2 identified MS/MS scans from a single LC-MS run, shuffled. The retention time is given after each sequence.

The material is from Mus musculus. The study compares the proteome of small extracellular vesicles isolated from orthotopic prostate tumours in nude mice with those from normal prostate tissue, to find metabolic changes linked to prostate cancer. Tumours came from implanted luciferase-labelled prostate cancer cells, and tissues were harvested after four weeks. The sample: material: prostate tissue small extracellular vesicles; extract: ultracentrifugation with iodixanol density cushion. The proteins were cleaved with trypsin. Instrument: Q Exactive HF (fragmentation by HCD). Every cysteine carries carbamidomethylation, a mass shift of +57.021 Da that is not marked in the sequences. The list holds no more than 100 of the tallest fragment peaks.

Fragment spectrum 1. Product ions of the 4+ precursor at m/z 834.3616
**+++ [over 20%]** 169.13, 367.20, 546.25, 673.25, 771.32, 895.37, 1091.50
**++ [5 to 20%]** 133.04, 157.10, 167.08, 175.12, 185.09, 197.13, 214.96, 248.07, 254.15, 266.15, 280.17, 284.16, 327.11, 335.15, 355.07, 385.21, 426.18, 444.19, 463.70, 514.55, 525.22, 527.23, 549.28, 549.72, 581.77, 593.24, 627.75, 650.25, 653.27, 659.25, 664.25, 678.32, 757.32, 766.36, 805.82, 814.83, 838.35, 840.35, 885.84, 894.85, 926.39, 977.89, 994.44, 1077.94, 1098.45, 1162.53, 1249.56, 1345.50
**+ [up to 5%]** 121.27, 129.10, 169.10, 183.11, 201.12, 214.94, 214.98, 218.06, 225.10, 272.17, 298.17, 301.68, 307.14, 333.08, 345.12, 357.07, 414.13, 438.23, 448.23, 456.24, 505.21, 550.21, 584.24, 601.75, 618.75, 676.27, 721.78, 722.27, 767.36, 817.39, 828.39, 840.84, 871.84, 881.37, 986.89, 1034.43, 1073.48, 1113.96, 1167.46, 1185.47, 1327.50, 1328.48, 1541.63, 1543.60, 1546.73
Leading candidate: HSHYQLCGDSCPVSCPSLSAPVGCETICR
Match confidence: 0.99
Assignments: 129.10: int(VG-CO); 133.04: imm. C(cam); 157.10: int(VG); 167.08: int(PS-H2O); 169.10: int(AP); 169.13: int(PV-CO); 175.12: y1; 183.11: int(SL-H2O); 185.09: int(PS); 197.13: int(PV); 201.12: int(SL); 218.06: int(CG); 225.10: b2; 248.07: int(SC); 254.15: int(PVG); 266.15: int(PVS-H2O); 280.17: int(PSL-H2O); 284.16: int(PVS); 298.17: int(PSL); 333.08: int(CGD); 335.15: y2; 345.12: int(SCP); 385.21: int(PSLS); 444.19: int(SCPV); 448.23: y3; 456.24: int(PSLSA); 463.70: b7++; 514.55: b13+++; 525.22: b4; 546.25: y9++; 549.28: y4; 549.72: b9++; 581.77: y10++; 584.24: b10-H2O++; 593.24: b10++; 653.27: b5; 664.25: b11-H2O++; 673.25: b11++; 678.32: y5; 721.78: b12++; 766.36: b6; 771.32: b13++; 805.82: b14-H2O++; 814.83: b14++; 838.35: y6; 885.84: b15-H2O++; 894.85: b15++; 895.37: y7; 926.39: b7; 977.89: b17-H2O++; 986.89: b17++; 994.44: y8; 1034.43: b18-H2O++; 1073.48: y9-H2O; 1077.94: b19-H2O++; 1091.50: y9; 1098.45: b9; 1113.96: b20-NH3++; 1162.53: y10; 1167.46: b10-H2O; 1185.47: b10; 1249.56: y11; 1327.50: b11-H2O; 1328.48: b11-NH3; 1345.50: b11; 1541.63: b13; 1546.73: y14
RT: 31.6 min

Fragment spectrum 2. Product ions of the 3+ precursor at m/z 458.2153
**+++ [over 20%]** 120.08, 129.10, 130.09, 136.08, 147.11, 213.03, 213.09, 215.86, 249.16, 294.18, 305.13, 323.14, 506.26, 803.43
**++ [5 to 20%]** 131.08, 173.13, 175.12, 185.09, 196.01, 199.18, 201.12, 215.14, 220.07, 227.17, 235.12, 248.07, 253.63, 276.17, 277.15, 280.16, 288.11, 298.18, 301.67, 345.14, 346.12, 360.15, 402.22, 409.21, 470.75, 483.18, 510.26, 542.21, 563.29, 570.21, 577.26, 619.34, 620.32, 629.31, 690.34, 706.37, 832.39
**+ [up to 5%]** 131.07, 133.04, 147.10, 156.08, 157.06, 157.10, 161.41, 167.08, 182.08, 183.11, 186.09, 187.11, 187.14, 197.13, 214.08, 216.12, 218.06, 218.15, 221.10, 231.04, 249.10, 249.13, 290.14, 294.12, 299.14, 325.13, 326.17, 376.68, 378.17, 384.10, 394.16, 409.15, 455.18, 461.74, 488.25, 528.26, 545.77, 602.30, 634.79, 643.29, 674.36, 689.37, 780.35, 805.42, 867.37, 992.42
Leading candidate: SCGQHPSLPDFK
Match confidence: 0.99
Assignments: 120.08: imm. F; 129.10: y1-H2O; 130.09: y1-NH3; 133.04: imm. C(cam); 147.11: y1; 157.10: int(PS-CO); 167.08: int(PS-H2O); 173.13: int(SL-CO); 183.11: int(SL-H2O); 185.09: int(PS); 186.09: int(GQ); 201.12: int(SL); 213.09: int(PD); 218.06: int(CG); 220.07: a2; 235.12: int(HP); 248.07: b2; 253.63: y4++; 276.17: y2-H2O; 277.15: y2-NH3; 280.16: int(PSL-H2O); 294.18: y2; 298.18: int(PSL); 323.14: int(GQH); 325.13: b6-H2O++; 326.17: int(LPD); 346.12: int(CGQ); 360.15: int(PDF); 402.22: y7++; 409.21: y3; 461.74: y8-H2O++; 470.75: y8++; 483.18: int(CGQH); 488.25: y4-H2O; 506.26: y4; 542.21: a5; 563.29: y10++; 570.21: b5; 619.34: y5; 634.79: y11-NH3++; 643.29: y11++; 706.37: y6; 803.43: y7; 867.37: b8
RT: 25.2 min